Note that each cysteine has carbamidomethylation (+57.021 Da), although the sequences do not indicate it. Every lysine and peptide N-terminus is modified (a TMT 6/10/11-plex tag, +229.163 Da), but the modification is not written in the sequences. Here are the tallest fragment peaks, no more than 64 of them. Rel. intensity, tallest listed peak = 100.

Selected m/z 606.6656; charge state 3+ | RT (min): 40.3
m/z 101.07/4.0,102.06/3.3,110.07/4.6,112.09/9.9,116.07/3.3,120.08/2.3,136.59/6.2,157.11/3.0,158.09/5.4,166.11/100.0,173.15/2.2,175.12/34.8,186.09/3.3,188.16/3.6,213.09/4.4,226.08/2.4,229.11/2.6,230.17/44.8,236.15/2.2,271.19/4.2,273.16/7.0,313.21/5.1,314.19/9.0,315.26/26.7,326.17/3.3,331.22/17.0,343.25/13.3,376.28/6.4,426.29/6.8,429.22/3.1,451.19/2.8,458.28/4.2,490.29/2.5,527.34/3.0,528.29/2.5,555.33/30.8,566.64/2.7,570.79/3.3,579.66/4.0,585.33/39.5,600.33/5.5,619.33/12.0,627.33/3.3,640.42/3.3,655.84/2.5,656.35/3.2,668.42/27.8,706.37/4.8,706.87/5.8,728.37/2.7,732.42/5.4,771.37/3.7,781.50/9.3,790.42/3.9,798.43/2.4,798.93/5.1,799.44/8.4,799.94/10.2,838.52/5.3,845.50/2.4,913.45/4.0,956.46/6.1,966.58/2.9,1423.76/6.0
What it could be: {"IM[Oxidation]ELLGQNEVDRR": "firm, 99%"}
Modifications: oxidation on M2
Calculated monoisotopic mass: 1816.9668 Da
Protein's organism: Mus musculus
Observed mass: 1816.975 Da
Explained peaks: y1 = 175.12, y2 = 331.22, y2++ = 166.11, y4++ = 273.16, y10++ = 600.33, b1 = 343.25, b2 = 490.29, b3 = 619.33, b4 = 732.42, b5 = 845.50, y1-H2O = 157.11, y1-NH3 = 158.09, y2-H2O = 313.21, y2-NH3 = 314.19, y3-NH3 = 429.22, y4-NH3 = 528.29, y5-H2O = 656.35, y6-NH3 = 771.37, y8-NH3 = 956.46, y11-H2O++ = 655.84, b2-CH4SO = 426.29, b3-CH4SO = 555.33, b4-CH4SO = 668.42, b5-CH4SO = 781.50, b6-CH4SO = 838.52, b7-CH4SO = 966.58, b11-CH4SO = 1423.76, a1 = 315.26, precursor-CH4SO+++ = 585.33, int. GQ = 186.09, Imm-Q = 101.07, Imm-E = 102.06, Imm-R-NH3 = 112.09, intact tag = 230.17

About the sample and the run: The sample was obtained from Mus musculus. Sample details: strain: C57BL/6 background; material: tibialis anterior muscle; health: mixed: healthy and Duchenne muscular dystrophy models; time: 16 weeks of age; multiplexed genotypes: wild type, mdx, mdx52 (3 mice each); fraction: IEF fraction 59. Protease: trypsin. Instrument = Q Exactive; fragmentation = HCD.